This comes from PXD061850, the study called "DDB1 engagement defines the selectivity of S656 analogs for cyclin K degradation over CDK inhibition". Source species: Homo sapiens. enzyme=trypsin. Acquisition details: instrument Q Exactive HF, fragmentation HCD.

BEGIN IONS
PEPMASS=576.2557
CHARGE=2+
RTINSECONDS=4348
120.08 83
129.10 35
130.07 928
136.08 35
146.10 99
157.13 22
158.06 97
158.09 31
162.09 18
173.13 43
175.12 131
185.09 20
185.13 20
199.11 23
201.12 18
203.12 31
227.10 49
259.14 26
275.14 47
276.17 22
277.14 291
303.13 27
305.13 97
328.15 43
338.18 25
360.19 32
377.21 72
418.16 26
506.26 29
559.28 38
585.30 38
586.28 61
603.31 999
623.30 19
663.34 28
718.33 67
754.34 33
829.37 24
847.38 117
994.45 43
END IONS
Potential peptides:
1. (+26)-MFEDPETTR (prob. 0.90)
Mods: an acetaldehyde adduct on the N-terminus | Cleavages seen: 8 of 8 | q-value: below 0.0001 | Protein match: Eukaryotic translation initiation factor 3 subunit E (EIF3E, P60228) | Protein positions: 94-102 | Species: Homo sapiens | Observed mass: 1150.497 Da | Order taken from the database: none
Fragment matches:
603.31 y5
130.07 a1
277.14 a2
175.12 y1
847.38 y7
305.13 b2
158.06 b1
120.08 immonium F
377.21 y3
718.33 y6
586.28 y5-NH3
227.10 internal PE
328.15 internal PET
994.45 y8
585.30 y5-H2O
360.19 y3-NH3
158.09 y1-NH3
506.26 y4
259.14 y2-NH3
829.37 y7-H2O
199.11 internal PE-CO
276.17 y2